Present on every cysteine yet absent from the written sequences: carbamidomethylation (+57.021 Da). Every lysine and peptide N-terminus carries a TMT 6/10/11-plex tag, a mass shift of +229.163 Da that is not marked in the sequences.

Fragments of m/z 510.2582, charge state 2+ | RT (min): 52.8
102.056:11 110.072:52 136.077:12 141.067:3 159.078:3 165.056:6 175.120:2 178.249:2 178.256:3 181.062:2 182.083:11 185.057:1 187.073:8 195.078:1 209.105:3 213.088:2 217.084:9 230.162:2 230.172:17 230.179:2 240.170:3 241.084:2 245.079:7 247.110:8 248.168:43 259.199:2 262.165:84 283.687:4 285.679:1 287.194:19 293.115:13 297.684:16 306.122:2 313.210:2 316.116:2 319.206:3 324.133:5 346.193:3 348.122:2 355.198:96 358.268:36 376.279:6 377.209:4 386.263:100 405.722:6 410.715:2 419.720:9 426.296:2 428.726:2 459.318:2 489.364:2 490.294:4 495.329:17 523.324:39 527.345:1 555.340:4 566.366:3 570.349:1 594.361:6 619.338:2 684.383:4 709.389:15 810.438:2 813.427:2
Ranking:
- GVHADEY	very likely, 95%
Mods: only the fixed ones; Elemental formula: C42[13C]4H67N10[15N]O15; Precursor mass error: +9.4 ppm; Specificity: one end was not made by the enzyme; Residues whose order the peaks leave open: none
Peak annotations: 182.083 is y1, 287.194 is b1, 386.263 is b2, 523.324 is b3, 594.361 is b4, 297.684 is b4++, 709.389 is b5, 355.198 is b5++, 419.720 is b6++, 293.115 is y2-H2O, 346.193 is b5-H2O++, 410.715 is b6-H2O++, 259.199 is a1, 358.268 is a2, 495.329 is a3, 566.366 is a4, 159.078 is internal AD-CO, 187.073 is internal AD, 209.105 is internal HA, 217.084 is internal DE-CO, 245.079 is internal DE, 316.116 is internal ADE, 324.133 is internal HAD, 102.056 is E immonium, 110.072 is H immonium, 136.077 is Y immonium, 230.172 is cleaved tag

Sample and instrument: This sample is of Desulfitobacterium hafniense DCB-2 origin. The sample: strain: DCB-2; material: cells; extract: OFF-Gel peptide fraction; fraction: 02. Digest: trypsin. The mass spectrometer used was Orbitrap Fusion Lumos, with HCD as the fragmentation method.